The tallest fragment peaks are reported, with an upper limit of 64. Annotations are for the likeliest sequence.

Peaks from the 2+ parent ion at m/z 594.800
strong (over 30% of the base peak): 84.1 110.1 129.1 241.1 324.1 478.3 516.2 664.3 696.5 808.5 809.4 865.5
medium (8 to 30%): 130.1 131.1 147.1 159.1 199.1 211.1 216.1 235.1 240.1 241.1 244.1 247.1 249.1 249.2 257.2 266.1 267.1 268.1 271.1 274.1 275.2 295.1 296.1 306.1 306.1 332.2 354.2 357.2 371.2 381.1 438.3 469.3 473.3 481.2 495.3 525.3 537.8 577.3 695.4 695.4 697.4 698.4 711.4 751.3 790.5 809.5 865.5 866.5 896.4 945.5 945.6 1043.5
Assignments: 110.1 is immonium H, 129.1 is a2, 147.1 is y1, 216.1 is a3 or y2-H2O, 244.1 is b3, 381.1 is b4 or y3, 473.3 is y8^2+, 478.3 is b9^2+ or y4-NH3, 495.3 is y4, 695.4 is y6, 790.5 is b8-H2O or y7-H2O, 808.5 is y7, 809.4 is y7 isotope, 945.5 is y8
Candidate: GVSHLEANFSK
Estimated confidence: 0.98
Not ruled out: -
PTMs: none; Theoretical neutral mass: 1187.5935 Da; Intensity explained: 29%; Backbone bonds with an ion: 5 of 10; Source protein: Cag pathogenicity island protein CagA (CagA, A0A097ZNM1); Residues: 529-539; Observed mass: 1187.585 Da; Stretches of unproven order: G1-S3, E6-A7, N8-S10

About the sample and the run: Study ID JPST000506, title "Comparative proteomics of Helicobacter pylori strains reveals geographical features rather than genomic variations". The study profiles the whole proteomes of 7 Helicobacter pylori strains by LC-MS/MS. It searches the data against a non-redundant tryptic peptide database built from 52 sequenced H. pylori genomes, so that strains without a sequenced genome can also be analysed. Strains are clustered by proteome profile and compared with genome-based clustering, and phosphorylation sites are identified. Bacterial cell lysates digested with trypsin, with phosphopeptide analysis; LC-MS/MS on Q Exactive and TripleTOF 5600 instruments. Experimental condition: organism: Helicobacter pylori. The protein sample was treated with trypsin for digestion. Low-resolution MS/MS; allow 0.5 m/z on fragment masses.